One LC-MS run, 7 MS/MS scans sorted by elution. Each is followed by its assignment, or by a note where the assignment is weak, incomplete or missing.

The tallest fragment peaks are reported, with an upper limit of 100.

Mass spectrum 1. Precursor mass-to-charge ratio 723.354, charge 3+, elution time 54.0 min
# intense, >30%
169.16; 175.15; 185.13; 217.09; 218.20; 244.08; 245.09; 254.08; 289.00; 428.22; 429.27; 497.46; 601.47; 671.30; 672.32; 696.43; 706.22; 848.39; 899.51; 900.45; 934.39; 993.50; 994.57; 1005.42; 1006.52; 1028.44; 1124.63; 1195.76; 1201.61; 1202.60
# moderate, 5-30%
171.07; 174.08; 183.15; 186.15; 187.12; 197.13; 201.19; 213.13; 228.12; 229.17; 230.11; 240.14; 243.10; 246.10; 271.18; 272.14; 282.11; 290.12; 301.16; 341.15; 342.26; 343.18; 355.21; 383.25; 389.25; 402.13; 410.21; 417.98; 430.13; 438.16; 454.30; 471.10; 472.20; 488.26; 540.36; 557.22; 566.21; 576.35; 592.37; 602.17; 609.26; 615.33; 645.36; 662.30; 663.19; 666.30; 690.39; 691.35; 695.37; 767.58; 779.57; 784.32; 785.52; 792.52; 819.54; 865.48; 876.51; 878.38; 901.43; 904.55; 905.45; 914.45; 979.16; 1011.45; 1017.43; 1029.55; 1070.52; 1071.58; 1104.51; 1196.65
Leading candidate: GTLALQ[+0.9840]C[+57.0215]EVSDPEAHVVWR
Est. probability: 55%
Alternative assignments: GTLALQC[+57.0215]EVSDPEAHVVWR selected as M+1 - 15%; another sequence or form - 30%
A deamidated peptide is hard to tell from a heavier isotope of the unmodified one.
Fragment ions, taking the likeliest candidate: y17^2 (1005.42); y8 (993.50); y1 (175.15); y8^2 (497.46); a3 (244.08); y10 (1195.76); y5 (696.43); b4 (343.18); b3 (272.14); y10 13C (1196.65); b17^2 or y15-H2O^2 (904.55); y13^2 (792.52); y6 (767.58)

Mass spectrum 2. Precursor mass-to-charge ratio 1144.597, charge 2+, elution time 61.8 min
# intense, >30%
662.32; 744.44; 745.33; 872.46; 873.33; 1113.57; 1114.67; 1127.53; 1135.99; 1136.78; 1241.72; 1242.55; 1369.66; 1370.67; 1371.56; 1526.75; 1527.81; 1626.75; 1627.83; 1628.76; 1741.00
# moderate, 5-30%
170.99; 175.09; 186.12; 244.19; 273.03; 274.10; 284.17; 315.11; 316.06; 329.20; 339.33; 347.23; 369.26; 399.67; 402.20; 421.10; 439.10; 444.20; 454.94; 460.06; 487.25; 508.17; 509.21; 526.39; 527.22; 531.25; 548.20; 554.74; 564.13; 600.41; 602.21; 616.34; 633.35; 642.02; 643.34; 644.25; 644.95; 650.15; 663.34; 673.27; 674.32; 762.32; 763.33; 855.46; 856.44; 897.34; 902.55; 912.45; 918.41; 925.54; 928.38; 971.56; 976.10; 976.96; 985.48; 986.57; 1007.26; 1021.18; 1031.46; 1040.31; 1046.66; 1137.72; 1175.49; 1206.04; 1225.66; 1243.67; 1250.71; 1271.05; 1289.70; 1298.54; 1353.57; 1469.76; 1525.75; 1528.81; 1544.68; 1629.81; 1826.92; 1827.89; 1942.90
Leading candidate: KFANSLTGVQQ[+0.9840]QLQAFSTYR
Est. probability: 40%
Alternative assignments: KFANSLTGVQQQLQ[+0.9840]AFSTYR - 25%; KFANSLTGVQQQ[+0.9840]LQAFSTYR - 15%; KFANSLTGVQQQLQAFSTYR selected as M+1 - 5%; another sequence or form - 15%
Taxon: Homo sapiens
Fragment ions, taking the likeliest candidate: y14 (1627.83); y13 (1526.75); y11 (1370.67); parent-H2O^2 (1135.99); y13 13C (1527.81); y6 or b7-H2O (744.44); y14 13C (1628.76); y11 13C (1371.56); y7 (872.46); y15 (1741.00); y9 (1113.57); b5 (548.20); y5 (673.27); y16 (1827.89); b14 (1544.68); b3 (347.23); y17^2 (971.56); y3 (439.10); b3-H2O (329.20); y12 (1469.76); b7 (762.32); y18^2 (1007.26); b11 (1175.49); b9 (918.41); y8 (985.48); y1 (175.09); b6-H2O (643.34); y4 (526.39); b5-NH3 (531.25); b18^2 (976.10); y4-NH3 (509.21); b10 (1046.66); b4-NH3 (444.20); a6 (633.35)

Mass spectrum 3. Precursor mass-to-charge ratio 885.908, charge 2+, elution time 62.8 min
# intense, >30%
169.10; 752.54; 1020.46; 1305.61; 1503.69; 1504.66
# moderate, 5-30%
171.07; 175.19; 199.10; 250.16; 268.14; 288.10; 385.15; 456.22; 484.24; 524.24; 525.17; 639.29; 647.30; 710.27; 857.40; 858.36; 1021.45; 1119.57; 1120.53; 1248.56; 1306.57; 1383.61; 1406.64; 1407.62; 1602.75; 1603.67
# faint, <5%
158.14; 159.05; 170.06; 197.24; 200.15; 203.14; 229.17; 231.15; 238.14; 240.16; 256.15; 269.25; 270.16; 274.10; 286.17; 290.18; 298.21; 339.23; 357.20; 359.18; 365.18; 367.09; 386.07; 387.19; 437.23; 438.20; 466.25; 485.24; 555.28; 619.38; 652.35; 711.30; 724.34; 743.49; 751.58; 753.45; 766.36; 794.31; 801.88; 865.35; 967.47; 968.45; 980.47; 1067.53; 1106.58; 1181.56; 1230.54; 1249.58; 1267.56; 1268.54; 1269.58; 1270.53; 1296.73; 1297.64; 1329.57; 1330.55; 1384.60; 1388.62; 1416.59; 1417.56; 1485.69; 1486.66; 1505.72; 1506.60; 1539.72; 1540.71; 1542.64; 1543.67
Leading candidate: MVGVSDDVN[+0.9840]EYAMALR
Est. probability: 55%
Alternative assignments: another sequence or form - 45%
Fragment ions: y1 (175.19); b5-H2O (456.22); a2 (203.14); b4 (387.19); y14 (1540.71); y6 (724.34)

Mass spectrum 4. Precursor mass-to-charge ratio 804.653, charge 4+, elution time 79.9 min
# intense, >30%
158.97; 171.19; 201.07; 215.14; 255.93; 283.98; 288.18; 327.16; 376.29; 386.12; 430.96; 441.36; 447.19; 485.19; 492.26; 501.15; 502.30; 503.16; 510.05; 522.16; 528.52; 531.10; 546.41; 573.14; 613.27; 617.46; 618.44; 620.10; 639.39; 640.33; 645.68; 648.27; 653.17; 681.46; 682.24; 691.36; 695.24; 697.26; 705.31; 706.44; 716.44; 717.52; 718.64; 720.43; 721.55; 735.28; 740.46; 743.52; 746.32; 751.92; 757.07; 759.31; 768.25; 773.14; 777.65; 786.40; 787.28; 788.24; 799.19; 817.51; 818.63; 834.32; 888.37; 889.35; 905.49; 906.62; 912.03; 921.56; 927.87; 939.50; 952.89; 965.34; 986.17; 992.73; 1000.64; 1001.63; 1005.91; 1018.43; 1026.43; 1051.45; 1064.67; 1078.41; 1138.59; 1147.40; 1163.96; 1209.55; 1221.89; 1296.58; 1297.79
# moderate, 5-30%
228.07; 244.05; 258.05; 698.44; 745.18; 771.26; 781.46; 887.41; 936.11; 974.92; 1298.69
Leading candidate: YGVQEQVTISGAAGAAASVSASASYAAEAVATGAK selected as M+1
Est. probability: 90%
Alternative assignments: n/a
Mods: none
Chemical formula: C137H220N38O51
Taxon: Homo sapiens
Residues whose order the peaks leave open: Y1-Q6, V7-T8, S10-S18, V19-A21, T32-K35
Fragment ions: y10 (888.37); y7 (617.46); y9 (817.51); y11 (1051.45); y7 13C (618.44); b6 (705.31); y5 (447.19); y6 (546.41); y12 (1138.59); y8 (746.32); b8 (905.49); y4 (376.29); y13 (1209.55); y10 13C (889.35); b9 (1018.43); y14 (1296.58); y9 13C (818.63); b25^2 (1163.96); y17^2 (777.65); y3-NH3 (258.05); b8-H2O (887.41)

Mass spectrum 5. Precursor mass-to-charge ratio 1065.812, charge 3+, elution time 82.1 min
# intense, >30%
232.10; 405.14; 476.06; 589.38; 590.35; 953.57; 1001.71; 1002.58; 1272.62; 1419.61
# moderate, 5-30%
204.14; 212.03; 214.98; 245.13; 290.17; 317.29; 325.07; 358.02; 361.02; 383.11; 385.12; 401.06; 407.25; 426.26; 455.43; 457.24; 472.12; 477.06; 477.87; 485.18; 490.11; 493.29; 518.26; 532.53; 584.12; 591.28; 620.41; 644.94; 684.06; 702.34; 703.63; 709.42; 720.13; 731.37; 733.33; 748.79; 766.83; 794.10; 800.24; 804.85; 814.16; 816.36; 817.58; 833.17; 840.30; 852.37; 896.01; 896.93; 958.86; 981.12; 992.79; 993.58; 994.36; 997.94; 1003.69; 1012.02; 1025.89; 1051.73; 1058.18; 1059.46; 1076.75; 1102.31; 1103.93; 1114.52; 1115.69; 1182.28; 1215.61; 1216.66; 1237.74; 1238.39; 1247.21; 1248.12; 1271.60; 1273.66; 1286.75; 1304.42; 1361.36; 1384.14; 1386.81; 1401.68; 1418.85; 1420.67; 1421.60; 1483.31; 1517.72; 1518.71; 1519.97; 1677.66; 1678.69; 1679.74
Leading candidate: AC[+57.0215]EDIDEC[+57.0215]SLPNIC[+57.0215]VFGTC[+57.0215]HN[+0.9840]LPGLFR
Est. probability: 65%
Alternative assignments: AC[+57.0215]EDIDEC[+57.0215]SLPNIC[+57.0215]VFGTC[+57.0215]HNLPGLFR selected as M+1 - 5%; another sequence or form - 30%
A deamidated peptide is hard to tell from a heavier isotope of the unmodified one.
Fragment ions, taking the likeliest candidate: y17^2 (1001.71); y5 (589.38); b4 (476.06); b2 (232.10); y11 (1272.62); y16^2 (953.57); y12 (1419.61); y5 13C (590.35); y11 13C (1273.66); y14 (1678.69); y14 13C (1679.74); y22^2 or b22^2 (1304.42); b3 (361.02); y12 13C (1420.67); y13 (1518.71); y6 (702.34); b14 (1677.66); y8^2 (477.87); y20^2 (1182.28); b13 (1517.72); y9 (1114.52); y10 (1215.61); y12-H2O (1401.68); y10 13C (1216.66); y19^2 (1102.31); y9 13C (1115.69); b4 13C (477.06); a2 (204.14); b7 (833.17)

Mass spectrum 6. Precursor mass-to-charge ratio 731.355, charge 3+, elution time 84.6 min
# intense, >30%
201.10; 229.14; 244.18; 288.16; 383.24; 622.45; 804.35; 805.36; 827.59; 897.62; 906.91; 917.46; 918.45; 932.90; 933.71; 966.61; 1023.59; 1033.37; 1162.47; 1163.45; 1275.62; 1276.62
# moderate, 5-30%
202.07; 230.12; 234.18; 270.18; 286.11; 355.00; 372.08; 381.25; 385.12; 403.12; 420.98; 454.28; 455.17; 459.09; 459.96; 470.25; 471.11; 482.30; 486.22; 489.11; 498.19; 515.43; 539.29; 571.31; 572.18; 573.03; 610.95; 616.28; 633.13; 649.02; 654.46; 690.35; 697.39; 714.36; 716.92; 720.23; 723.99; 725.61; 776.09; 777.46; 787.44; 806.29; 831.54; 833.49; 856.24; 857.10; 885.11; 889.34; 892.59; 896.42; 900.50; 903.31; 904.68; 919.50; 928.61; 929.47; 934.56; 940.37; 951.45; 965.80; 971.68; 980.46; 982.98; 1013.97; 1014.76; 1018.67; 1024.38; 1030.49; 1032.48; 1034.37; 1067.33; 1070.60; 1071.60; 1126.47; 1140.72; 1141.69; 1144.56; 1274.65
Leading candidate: RLDFTGNLIEDIEDGTFSK, carrying a sodium ion in place of a proton (+21.982 Da) at an undetermined site
Est. probability: 90%
Alternative assignments: n/a
Taxon: Homo sapiens
Fragment ions: b8 (917.46); b7 (804.35); y10 (1162.47); y8 (918.45); y7 (805.36); y9 (1033.37); b14^2 (827.59); y11 (1275.62); b16^2 (906.91); y10 13C (1163.45); b16-H2O^2 (897.62); y11 13C (1276.62); b18^2 (1023.59); parent-H2O^3 (725.61); b3 (385.12); y2 (234.18); b11 (1274.65); b2 (270.18); b6 (690.35); y4 (482.30); y3 (381.25); y18^2 (1018.67); y9 13C (1034.37); y16^2 (904.68); b5-NH3 (616.28); y7 13C (806.29); y8 13C (919.50); y5 (539.29); b9 (1030.49)

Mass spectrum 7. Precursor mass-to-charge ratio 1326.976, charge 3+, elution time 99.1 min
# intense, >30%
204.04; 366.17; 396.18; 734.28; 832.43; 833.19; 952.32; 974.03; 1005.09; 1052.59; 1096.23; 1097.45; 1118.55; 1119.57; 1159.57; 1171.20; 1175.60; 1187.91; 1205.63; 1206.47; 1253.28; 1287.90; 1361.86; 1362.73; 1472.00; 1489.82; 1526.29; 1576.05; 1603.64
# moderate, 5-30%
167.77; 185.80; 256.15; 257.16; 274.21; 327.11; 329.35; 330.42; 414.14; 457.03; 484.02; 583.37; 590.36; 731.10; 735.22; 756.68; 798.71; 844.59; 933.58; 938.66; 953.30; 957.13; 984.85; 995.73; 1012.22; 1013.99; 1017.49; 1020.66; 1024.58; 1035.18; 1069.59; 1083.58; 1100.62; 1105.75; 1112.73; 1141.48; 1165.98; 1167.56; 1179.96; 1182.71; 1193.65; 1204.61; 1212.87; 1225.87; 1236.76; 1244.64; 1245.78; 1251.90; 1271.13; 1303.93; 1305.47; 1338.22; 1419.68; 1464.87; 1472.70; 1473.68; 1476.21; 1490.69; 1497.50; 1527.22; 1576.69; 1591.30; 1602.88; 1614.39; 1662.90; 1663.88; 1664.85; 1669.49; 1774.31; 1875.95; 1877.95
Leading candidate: LSN[+0.9840]GSEWLFHGKDEEEMLSWLQGVSTAINESQSIR
Est. probability: 50%
Alternative assignments: LSNGSEWLFHGKDEEEMLSWLQGVSTAINESQSIR selected as M+1 - 40%
A deamidated peptide is hard to tell from a heavier isotope of the unmodified one.
Taxon: Homo sapiens
Fragment ions, taking the likeliest candidate: b19^2 (1096.23); y13 (1361.86); y11 (1205.63); y11 13C (1206.47); y13 13C (1362.73); y14 (1489.82); b18^2 (1052.59); b31^3 (1159.57); y10 (1118.55); y5 (590.36); y9 (1017.49); y17 (1875.95); y15 or y28^2 (1602.88); y17^2 (938.66); b21-H2O^2 (1236.76); y14 13C (1490.69); b23^2 (1338.22); y10-H2O (1100.62)

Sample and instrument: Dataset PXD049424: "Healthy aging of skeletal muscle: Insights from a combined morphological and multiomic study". Sample from Homo sapiens. Sample details: material: skeletal muscle biopsy; clinical group: healthy (no neuromuscular disorder); extract: whole tissue protein lysate, tryptic digest. Peptides were generated by digestion with trypsin. Instrument: Orbitrap Fusion Lumos, HCD. MS2 resolution: low (0.5 m/z tolerance).